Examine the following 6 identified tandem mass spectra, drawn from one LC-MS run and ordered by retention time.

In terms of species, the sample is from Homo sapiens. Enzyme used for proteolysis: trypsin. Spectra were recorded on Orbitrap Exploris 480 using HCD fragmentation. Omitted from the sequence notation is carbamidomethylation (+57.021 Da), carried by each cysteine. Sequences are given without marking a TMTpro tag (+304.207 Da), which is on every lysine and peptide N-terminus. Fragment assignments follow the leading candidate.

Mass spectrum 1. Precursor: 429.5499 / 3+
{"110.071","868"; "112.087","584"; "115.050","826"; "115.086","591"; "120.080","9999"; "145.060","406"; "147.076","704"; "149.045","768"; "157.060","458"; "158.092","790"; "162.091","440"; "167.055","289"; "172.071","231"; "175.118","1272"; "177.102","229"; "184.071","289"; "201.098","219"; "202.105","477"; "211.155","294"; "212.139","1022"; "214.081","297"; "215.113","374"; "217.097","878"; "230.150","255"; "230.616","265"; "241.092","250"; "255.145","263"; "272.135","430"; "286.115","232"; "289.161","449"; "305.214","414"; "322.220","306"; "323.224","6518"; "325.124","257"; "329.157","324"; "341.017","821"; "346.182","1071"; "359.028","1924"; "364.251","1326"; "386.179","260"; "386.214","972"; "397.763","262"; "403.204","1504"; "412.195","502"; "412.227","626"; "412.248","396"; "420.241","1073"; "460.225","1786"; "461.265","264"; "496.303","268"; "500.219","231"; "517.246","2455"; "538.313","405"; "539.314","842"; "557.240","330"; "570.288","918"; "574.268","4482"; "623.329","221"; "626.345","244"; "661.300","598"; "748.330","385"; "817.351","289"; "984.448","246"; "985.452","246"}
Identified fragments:
175.118,y1
289.161,y3
346.182,y4
403.204,y5
202.105,y5^2
460.225,y6
230.616,y6^2
517.246,y7
574.268,y8
661.300,y9
748.330,y10
539.314,b2
626.345,b3
158.092,y1-NH3
215.113,y2-NH3
272.135,y3-NH3
329.157,y4-NH3
386.179,y5-NH3
500.219,y7-NH3
557.240,y8-NH3
817.351,y11-H2O
115.050,int. GG
145.060,int. SG
172.071,int. GGG
112.087,Imm-R-NH3
120.080,Imm-F
305.214,whole tag
Likeliest peptide: FSSSGGGGGGGR (very high, 99%)
Modified residues: only the fixed ones; Elemental formula: C46[13C]7H84N16[15N]2O19; From protein: Keratin, type I cytoskeletal 9 (KRT9, P35527)

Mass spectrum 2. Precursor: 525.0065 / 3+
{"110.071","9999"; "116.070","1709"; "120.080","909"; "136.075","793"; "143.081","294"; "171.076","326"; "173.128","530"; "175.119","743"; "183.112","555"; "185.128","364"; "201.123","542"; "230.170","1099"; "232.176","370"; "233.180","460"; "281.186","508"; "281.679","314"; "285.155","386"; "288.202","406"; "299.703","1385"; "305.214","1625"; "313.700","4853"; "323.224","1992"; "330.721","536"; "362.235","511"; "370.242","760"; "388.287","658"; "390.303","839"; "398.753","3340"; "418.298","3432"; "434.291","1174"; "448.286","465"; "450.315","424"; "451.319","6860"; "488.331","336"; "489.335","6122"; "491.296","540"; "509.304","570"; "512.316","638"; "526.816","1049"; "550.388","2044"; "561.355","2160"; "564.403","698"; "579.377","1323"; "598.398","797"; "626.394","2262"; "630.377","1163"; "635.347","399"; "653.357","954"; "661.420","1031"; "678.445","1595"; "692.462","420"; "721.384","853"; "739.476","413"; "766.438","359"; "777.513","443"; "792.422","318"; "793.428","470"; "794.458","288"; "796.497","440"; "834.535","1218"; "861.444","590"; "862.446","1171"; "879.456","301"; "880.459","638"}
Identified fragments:
451.319,y1
550.388,y2
678.445,y3
777.513,y4
834.535,y5
418.298,b1
489.335,b2
626.394,b3
313.700,b3^2
739.476,b4
370.242,b4^2
796.497,b5
398.753,b5^2
448.286,b6^2
512.316,b7^2
434.291,y1-NH3
661.420,y3-NH3
390.303,a1
598.398,a3
285.155,int. GVQ
110.071,Imm-H
305.214,whole tag
Likeliest peptide: LAHLGVQVK (very high, 99%)
Modified residues: only the fixed ones; Elemental formula: C60[13C]14H127N15[15N]4O17; From protein: Dolichyl-diphosphooligosaccharide--protein glycosyltransferase subunit 1 (RPN1, P04843)

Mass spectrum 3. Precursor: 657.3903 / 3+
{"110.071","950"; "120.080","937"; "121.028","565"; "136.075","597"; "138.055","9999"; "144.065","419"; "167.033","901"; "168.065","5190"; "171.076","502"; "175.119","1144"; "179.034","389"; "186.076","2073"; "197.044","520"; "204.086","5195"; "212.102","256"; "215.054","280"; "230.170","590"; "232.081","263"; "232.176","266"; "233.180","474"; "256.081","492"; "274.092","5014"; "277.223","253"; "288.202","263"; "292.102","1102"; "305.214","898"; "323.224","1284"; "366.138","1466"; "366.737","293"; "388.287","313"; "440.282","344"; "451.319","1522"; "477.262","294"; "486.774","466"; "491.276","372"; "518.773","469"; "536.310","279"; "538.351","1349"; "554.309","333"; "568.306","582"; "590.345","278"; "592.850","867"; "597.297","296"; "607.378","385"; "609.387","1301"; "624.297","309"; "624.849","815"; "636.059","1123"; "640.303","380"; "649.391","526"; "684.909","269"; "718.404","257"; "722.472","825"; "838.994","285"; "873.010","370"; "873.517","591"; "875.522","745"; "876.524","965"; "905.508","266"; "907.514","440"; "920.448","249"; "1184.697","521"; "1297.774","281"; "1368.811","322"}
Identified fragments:
451.319,y1
538.351,y2
609.387,y3
722.472,y4
518.773,b6^2
568.306,b7^2
624.849,b8^2
1184.697,b8-CH4SO
1297.774,b9-CH4SO
1368.811,b10-CH4SO
636.059,parent-CH4SO^3
305.214,whole tag
Likeliest peptide: VRAEM(+15.99)EVLLASK (high, 90%)
Modified residues: oxidation on M5; Elemental formula: C74[13C]14H154N18[15N]4O25S; From protein: Plectin (PLEC, Q15149)

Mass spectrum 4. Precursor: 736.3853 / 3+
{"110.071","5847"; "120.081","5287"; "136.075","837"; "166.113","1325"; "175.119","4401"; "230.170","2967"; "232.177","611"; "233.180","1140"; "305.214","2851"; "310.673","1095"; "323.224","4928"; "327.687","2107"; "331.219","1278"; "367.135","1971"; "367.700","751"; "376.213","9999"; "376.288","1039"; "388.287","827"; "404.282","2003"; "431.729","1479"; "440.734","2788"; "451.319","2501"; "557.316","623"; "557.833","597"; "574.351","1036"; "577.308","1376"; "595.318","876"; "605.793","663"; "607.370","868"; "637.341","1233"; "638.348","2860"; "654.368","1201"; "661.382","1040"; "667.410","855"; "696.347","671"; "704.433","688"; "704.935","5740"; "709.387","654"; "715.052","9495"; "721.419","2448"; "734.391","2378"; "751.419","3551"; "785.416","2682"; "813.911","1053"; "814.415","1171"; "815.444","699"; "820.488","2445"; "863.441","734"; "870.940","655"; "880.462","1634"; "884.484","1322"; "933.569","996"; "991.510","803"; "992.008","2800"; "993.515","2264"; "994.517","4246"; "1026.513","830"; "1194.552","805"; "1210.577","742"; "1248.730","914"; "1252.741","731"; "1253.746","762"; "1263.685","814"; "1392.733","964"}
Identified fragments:
175.119,y1
331.219,y2
166.113,y2^2
557.316,y4
654.368,y5
327.687,y5^2
751.419,y6
376.213,y6^2
880.462,y7
440.734,y7^2
1210.577,y11
605.793,y11^2
404.282,b1
638.348,b3
785.416,b4
884.484,b5
637.341,y5-NH3
734.391,y6-NH3
367.700,y6-NH3^2
863.441,y7-NH3
431.729,y7-H2O^2
574.351,b3-CH4SO
721.419,b4-CH4SO
820.488,b5-CH4SO
933.569,b6-CH4SO
1263.685,b10-CH4SO
1392.733,b11-CH4SO
376.288,a1
715.052,parent-CH4SO^3
577.308,int. PPPER
120.081,Imm-F
305.214,whole tag
Likeliest peptide: VSM(+15.99)FVLGTGDEPPPERR (very high, 99%)
Modified residues: oxidation on M3; Elemental formula: C90[13C]7H156N24[15N]2O30S; From protein: Myoferlin (MYOF, Q9NZM1)

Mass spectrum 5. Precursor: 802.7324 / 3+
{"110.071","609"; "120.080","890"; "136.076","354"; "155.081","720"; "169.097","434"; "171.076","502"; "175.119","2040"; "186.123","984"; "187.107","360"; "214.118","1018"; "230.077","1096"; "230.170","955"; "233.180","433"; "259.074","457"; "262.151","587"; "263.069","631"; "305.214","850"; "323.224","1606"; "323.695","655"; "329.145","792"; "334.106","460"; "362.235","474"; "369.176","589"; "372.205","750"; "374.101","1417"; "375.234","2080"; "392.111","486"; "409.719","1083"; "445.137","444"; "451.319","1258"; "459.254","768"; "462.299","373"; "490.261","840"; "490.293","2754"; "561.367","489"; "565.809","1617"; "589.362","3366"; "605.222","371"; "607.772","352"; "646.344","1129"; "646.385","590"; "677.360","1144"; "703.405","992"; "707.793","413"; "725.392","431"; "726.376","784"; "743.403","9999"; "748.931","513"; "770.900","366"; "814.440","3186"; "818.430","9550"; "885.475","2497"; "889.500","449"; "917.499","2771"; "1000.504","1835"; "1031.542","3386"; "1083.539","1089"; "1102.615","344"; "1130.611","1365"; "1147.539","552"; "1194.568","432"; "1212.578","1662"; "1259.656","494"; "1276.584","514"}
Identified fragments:
175.119,y1
262.151,y2
375.234,y3
490.261,y4
646.344,y6
743.403,y7
372.205,y7^2
814.440,y8
885.475,y9
1000.504,y10
1147.539,y11
1276.584,y12
362.235,b1
490.293,b2
589.362,b3
646.385,b4
703.405,b5
818.430,b6
917.499,b7
1031.542,b8
1130.611,b9
1259.656,b10
725.392,y7-H2O
726.376,y7-NH3
1083.539,y11-CH4SO
1212.578,y12-CH4SO
462.299,a2
561.367,a3
889.500,a7
1102.615,a9
155.081,int. PG
169.097,int. AP
186.123,int. VN-CO
214.118,int. VN
230.077,int. GGD
263.069,int. M(+15.99)D
329.145,int. DVN
334.106,int. M(+15.99)DA
369.176,int. PGVD
374.101,int. EM(+15.99)D-H2O
392.111,int. EM(+15.99)D
305.214,whole tag
Likeliest peptide: GQVGGDVNVEM(+15.99)DAAPGVDLSR (very high, 99%)
Modified residues: oxidation on M11; Elemental formula: C93[13C]7H165N27[15N]2O37S; From protein: Keratin, type I cytoskeletal 14 (KRT14, P02533)

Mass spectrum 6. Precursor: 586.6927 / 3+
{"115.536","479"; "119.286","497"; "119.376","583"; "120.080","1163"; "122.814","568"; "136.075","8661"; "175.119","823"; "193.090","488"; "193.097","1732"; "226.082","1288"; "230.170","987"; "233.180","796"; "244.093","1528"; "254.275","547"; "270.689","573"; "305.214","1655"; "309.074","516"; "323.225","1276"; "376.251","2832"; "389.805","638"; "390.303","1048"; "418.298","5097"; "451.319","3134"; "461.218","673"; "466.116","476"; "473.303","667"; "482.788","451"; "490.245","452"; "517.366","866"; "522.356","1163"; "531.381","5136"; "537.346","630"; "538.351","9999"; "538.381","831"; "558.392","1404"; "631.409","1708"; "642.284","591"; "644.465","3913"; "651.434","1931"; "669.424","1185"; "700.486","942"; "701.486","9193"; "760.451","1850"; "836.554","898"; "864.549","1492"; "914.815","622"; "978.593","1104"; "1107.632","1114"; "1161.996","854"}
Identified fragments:
451.319,y1
538.351,y2
651.434,y3
418.298,b1
531.381,b2
644.465,b3
701.486,b4
864.549,b5
978.593,b6
1107.632,b7
390.303,a1
836.554,a5
226.082,int. NE-H2O
244.093,int. NE
136.075,Imm-Y
305.214,whole tag
Likeliest peptide: LLLGYNEISK (very high, 99%)
Modified residues: only the fixed ones; Elemental formula: C69[13C]14H138N14[15N]4O22; From protein: Osteomodulin (OMD, Q99983)